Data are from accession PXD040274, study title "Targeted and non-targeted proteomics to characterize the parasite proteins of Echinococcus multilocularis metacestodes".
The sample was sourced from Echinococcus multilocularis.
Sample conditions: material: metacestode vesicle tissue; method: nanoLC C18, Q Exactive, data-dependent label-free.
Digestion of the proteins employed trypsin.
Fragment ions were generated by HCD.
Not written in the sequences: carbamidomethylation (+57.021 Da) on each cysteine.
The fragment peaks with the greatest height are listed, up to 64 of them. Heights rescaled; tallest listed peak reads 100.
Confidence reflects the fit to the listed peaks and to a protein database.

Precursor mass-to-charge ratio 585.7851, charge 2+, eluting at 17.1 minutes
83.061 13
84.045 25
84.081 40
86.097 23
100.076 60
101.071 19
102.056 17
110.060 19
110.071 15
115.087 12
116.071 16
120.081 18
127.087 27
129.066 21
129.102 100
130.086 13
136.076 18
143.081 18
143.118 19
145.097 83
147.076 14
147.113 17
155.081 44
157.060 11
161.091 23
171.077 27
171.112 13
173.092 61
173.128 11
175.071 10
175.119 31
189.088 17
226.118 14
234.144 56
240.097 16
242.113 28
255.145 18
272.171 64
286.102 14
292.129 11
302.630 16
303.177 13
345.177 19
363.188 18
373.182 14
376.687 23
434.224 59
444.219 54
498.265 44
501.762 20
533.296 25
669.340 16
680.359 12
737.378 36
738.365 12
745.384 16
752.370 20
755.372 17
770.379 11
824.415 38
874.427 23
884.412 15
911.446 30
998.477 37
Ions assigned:
84.045  imm E-H2O
84.081  imm K-NH3
102.056  imm E
120.081  imm F
129.102  y1-H2O
130.086  y1-NH3
145.097  a2
147.113  y1
155.081  b2-H2O
173.092  b2
234.144  y2
242.113  b3-H2O
292.129  int. SGF
345.177  y3-H2O
363.188  y3
434.224  y4
533.296  y5
680.359  y6
737.378  y7
824.415  y8
911.446  y9
998.477  y10
Best candidate: ATSSSGFVAESK
Reliability: high, 99%
Calculated mass: 1169.5564 Da | Explained intensity: 47% | Bonds covered: 10 of 11 | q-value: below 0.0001 | Source protein: Phosphoribosyl pyrophosphokinase (EmuJ_000770800, A0A068YA42) | Residues: 12-23 | Taxon: Echinococcus multilocularis | Measured neutral mass: 1169.556 Da